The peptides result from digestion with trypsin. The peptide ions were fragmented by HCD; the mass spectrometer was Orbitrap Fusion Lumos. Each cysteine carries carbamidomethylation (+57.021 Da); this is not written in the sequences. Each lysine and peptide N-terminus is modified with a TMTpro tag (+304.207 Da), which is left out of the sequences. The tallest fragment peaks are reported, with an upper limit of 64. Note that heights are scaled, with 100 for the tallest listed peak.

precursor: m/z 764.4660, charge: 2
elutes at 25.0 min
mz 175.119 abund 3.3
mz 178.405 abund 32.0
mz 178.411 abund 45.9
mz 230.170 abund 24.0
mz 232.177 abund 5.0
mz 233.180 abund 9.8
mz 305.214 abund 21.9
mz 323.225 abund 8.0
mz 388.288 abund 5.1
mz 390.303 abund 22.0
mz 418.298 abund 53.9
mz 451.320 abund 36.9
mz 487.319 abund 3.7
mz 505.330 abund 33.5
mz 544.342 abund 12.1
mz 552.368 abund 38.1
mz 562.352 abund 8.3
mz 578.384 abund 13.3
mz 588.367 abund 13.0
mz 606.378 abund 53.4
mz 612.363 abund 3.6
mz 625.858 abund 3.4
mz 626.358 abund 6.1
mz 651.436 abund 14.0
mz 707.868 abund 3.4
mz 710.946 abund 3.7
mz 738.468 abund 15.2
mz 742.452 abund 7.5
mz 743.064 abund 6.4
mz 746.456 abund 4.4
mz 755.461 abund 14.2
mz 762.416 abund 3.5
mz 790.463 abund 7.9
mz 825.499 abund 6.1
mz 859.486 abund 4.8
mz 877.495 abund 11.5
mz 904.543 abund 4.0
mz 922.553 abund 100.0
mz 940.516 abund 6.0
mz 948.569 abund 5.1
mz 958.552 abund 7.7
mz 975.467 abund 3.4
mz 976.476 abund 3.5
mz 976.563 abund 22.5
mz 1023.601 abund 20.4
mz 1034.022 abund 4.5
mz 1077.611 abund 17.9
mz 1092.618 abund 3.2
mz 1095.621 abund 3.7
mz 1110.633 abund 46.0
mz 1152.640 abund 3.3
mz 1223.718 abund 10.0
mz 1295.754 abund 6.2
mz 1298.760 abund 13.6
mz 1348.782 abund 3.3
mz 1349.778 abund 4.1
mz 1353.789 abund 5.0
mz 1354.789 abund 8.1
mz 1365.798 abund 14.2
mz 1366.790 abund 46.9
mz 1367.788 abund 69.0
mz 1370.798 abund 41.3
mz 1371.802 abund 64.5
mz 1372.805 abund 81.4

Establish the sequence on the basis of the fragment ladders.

Taking the precursor at m/z 764.4660 with its charge of 2+, we get a neutral mass of 1526.917 Da.

The y ladder begins at 19.018 (water plus a proton) and is read from the C-terminus:
y1 451.320: +432.302 = K(+304.21)
y2 552.368: +101.048 = T
y3 651.436: +99.068 = V
y4 738.468: +87.032 = S
y5 825.499: +87.031 = S
y6 922.553: +97.054 = P
y7 1023.601: +101.048 = T
y8 1110.633: +87.032 = S
From the last y ion to the intact peptide (MH+): 417.29 = L/I with the terminal +304.21

Reading the b ions from the N-terminus, with a proton (1.007) as the start:
b1 418.298: +417.291 = L/I with the terminal +304.21
b2 505.330: +87.032 = S
b3 606.378: +101.048 = T
b5 790.463: +184.085 = a mass that would fit P + S
b6 877.495: +87.032 = S
b7 976.563: +99.068 = V
b8 1077.611: +101.048 = T
MH+ less water exceeds the last b ion by 432.30, corresponding to K(+304.21)

The spectrum is assigned to LSTPSSVTK, calculated mass 1526.917 Da. The mass differences alone cannot distinguish L from I.

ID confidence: 99%
Peak assignments: y1 451.32; y2 552.37; y3 651.44; y4 738.47; y5 825.50; y6 922.55; y7 1023.60; y8 1110.63; b1 418.30; b2 505.33; b3 606.38; b5 790.46; b6 877.50; b7 976.56; b8 1077.61; y6-H2O 904.54; y8-H2O 1092.62; b2-H2O 487.32; b3-H2O 588.37; b6-H2O 859.49; b7-H2O 958.55; a1 390.30; a3 578.38; a7 948.57; p-H2O^2 755.46; intact tag 305.21